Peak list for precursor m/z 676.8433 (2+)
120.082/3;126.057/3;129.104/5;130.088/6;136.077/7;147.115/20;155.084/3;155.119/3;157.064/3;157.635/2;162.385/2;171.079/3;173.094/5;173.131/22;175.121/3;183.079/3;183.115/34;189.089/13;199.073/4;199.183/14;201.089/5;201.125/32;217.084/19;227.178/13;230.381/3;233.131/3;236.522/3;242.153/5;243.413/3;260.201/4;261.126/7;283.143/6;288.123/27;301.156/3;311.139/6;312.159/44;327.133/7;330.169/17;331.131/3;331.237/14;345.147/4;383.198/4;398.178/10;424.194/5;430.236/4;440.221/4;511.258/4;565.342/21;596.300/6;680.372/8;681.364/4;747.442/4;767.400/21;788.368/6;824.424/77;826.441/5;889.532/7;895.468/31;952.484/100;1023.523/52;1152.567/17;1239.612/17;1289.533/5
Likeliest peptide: LSEAGAGSDSFALK, secure
Modified residues: none | Chemical formula: C58H93N15O22 | Theoretical neutral mass: 1351.6620 Da | Matched intensity: 81% | Cleavages seen: 12 of 13 | Protein: Short/branched chain specific acyl-CoA dehydrogenase, mitochondrial (ACADSB, P45954) | Residues: 176-189 | Order not fixed by the main ion series: S10-F11
Matched peaks: 147.115 = y1 +K, 260.201 = y2 +L, 331.237 = y3 +A, 565.342 = y5 +SF, 680.372 = y6 +D, 767.400 = y7 +S, 824.424 = y8 +G, 895.468 = y9 +A, 952.484 = y10 +G, 1023.523 = y11 +A, 1152.567 = y12 +E, 1239.612 = y13 +S, 201.125 = b2 +LS, 330.169 = b3 +E, 129.104 = y1-H2O, 130.088 = y1-NH3, 183.115 = b2-H2O, 312.159 = b3-H2O, 383.198 = b4-H2O, 440.221 = b5-H2O, 511.258 = b6-H2O, 173.131 = a2, 173.094 = int. EA-CO, 183.079 = int. EA-H2O, 189.089 = int. SE-CO, 199.073 = int. SE-H2O, 201.089 = int. EA, 217.084 = int. SE, 288.123 = int. SEA, 331.131 = int. AGSD, 345.147 = int. SEAG, 120.082 = immonium F

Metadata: The sample comes from Homo sapiens. Method used for fragmentation: HCD.